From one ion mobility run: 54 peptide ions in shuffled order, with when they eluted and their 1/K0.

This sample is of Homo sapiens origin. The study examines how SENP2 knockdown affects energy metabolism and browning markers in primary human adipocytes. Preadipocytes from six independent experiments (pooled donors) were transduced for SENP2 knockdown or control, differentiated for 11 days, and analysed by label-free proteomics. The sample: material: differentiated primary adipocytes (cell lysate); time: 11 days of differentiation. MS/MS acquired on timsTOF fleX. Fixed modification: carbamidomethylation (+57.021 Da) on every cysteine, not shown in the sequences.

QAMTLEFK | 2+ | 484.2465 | 29.3 min | 0.796
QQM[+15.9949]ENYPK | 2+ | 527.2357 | 4.7 min | 0.843
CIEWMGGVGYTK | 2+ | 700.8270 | 40.8 min | 0.958
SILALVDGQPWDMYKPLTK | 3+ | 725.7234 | 71.0 min | 0.910
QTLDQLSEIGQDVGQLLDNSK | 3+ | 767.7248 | 79.1 min | 0.985
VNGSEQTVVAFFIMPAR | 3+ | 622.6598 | 73.1 min | 0.889
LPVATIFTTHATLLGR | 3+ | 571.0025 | 56.2 min | 0.883
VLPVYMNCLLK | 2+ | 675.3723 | 55.5 min | 0.932
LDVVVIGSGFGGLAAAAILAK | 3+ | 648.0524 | 79.9 min | 0.929
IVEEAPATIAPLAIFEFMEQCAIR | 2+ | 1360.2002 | 81.0 min | 1.330
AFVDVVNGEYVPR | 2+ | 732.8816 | 41.3 min | 0.998
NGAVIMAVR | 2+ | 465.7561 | 17.2 min | 0.773
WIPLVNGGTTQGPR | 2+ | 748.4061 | 38.8 min | 0.959
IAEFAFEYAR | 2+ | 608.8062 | 44.5 min | 0.897
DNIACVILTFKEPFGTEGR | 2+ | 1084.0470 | 71.2 min | 1.171
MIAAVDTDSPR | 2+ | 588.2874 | 11.5 min | 0.901
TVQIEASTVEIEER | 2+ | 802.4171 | 29.5 min | 1.047
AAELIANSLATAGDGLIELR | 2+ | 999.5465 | 70.9 min | 1.154
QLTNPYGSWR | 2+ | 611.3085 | 29.5 min | 0.882
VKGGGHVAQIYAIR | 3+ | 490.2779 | 11.5 min | 0.804
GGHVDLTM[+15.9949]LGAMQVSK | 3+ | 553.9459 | 31.5 min | 0.839
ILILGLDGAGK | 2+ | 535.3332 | 46.6 min | 0.865
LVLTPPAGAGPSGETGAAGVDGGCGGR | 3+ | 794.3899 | 29.9 min | 1.014
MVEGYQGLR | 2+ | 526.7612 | 15.9 min | 0.854
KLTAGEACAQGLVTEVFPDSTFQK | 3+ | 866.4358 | 54.1 min | 0.947
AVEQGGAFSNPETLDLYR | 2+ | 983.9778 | 44.3 min | 1.114
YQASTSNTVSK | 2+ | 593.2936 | 4.6 min | 0.870
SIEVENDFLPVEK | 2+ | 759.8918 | 45.3 min | 1.004
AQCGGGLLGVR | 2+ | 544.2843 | 20.8 min | 0.877
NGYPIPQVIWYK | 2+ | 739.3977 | 57.1 min | 0.978
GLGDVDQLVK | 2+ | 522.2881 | 32.2 min | 0.856
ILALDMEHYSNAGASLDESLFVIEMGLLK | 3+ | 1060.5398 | 80.3 min | 1.113
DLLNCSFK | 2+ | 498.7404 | 31.7 min | 0.822
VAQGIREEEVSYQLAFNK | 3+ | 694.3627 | 36.6 min | 0.930
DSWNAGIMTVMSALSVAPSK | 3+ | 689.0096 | 80.1 min | 0.941
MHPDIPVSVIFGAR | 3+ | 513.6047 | 53.8 min | 0.817
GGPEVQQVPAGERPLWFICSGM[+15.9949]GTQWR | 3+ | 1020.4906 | 58.6 min | 1.001
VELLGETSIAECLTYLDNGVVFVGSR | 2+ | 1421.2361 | 79.8 min | 1.376
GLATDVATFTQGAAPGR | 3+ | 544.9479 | 43.6 min | 0.831
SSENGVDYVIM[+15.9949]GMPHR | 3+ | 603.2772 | 35.3 min | 0.840
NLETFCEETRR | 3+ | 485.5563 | 15.4 min | 0.746
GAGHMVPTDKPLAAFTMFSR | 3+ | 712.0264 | 49.8 min | 0.868
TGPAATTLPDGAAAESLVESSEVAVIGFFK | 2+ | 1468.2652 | 80.6 min | 1.412
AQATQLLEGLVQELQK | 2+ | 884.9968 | 79.6 min | 1.103
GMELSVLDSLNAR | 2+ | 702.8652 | 54.4 min | 0.979
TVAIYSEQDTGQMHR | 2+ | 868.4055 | 12.9 min | 1.079
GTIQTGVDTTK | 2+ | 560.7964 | 5.7 min | 0.849
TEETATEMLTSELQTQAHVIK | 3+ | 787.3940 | 55.5 min | 0.971
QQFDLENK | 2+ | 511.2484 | 12.2 min | 0.827
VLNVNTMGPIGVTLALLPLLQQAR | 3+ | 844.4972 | 81.1 min | 1.067
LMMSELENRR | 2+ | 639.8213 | 20.5 min | 0.939
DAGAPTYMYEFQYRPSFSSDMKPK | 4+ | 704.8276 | 46.2 min | 0.919
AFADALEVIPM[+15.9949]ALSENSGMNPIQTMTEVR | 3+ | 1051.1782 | 79.7 min | 1.074
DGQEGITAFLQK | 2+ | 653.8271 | 45.5 min | 0.915